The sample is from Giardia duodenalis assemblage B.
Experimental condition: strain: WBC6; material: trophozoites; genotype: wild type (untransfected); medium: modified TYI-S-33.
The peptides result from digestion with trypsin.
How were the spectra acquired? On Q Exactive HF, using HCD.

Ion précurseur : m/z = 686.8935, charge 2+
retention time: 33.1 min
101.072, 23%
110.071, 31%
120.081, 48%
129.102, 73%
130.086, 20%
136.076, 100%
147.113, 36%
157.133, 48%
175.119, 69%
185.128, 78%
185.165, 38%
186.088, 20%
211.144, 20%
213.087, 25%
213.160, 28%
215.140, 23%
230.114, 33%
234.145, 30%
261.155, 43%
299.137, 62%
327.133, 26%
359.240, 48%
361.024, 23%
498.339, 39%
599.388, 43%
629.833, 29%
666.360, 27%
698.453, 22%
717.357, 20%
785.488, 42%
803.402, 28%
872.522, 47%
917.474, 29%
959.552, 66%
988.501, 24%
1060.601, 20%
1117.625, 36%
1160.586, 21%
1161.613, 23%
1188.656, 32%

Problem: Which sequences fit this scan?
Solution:
1. IAAGTSSSVTPLLR - near certain, 99%

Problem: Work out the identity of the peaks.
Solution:
- 157.133: a2+
- 175.119: y1+
- 185.128: b2+
- 230.114: int(AGT)
- 498.339: y4+
- 599.388: y5+
- 698.453: y6+
- 785.488: y7+
- 872.522: y8+
- 959.552: y9+
- 1060.601: y10+
- 1117.625: y11+
- 1188.656: y12+

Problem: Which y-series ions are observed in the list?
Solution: y1, y4, y5, y6, y7, y8, y9, y10, y11 and y12.

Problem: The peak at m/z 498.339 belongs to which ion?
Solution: The ion y4+ gives the peak at m/z 498.339; it corresponds to the last 4 residues (PLLR), charge 1+.

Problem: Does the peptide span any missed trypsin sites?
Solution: None were missed.